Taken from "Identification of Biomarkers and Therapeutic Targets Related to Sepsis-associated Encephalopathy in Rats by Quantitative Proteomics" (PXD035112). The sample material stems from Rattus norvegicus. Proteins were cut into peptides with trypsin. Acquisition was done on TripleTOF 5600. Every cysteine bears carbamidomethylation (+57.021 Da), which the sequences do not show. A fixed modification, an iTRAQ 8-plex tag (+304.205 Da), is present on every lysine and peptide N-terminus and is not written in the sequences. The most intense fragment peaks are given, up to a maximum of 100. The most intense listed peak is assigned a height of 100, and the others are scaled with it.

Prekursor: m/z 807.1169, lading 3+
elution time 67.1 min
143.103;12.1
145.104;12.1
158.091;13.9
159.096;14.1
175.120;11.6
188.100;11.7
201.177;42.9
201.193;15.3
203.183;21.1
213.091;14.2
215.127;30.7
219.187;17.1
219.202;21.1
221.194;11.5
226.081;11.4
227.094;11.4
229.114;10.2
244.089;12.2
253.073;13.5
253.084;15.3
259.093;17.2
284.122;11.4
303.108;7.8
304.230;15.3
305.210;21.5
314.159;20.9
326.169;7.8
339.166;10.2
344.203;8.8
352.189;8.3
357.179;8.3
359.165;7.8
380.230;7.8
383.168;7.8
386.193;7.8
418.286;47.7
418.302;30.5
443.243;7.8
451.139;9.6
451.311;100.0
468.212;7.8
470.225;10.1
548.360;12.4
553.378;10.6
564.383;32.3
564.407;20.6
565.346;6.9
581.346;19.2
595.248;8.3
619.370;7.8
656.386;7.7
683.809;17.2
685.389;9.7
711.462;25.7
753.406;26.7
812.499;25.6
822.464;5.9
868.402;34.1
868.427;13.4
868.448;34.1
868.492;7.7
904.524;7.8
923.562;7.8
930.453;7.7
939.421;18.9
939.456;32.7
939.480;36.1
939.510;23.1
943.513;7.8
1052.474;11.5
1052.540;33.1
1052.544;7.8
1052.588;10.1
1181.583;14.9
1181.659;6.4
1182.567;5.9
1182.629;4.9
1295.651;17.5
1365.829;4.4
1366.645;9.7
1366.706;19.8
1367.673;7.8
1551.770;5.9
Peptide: LYGDDALENALQTFIK
P(correct): 99%
Chemical formula: C96[13C]14H175N25[15N]2O33 | Calculated monoisotopic mass: 2418.3256 Da | Error: +1.4 ppm | Cleavages seen: 11 of 15 | Protein match: Exportin 7 (Xpo7, F1LQM9) | Protein positions: 856-871 | Measured neutral mass: 2418.329 Da | Order not fixed by the main ion series: Y2-D4, L11-T13
Fragment annotation:
* 305.210 = whole tag
* 418.302 = b1
* 451.311 = y1
* 564.407 = y2
* 711.462 = y3
* 753.406 = b4
* 868.427 = b5
* 923.562 = y5-NH3
* 939.480 = b6
* 1052.544 = b7
* 1181.583 = b8
* 1295.651 = b9
* 1366.706 = b10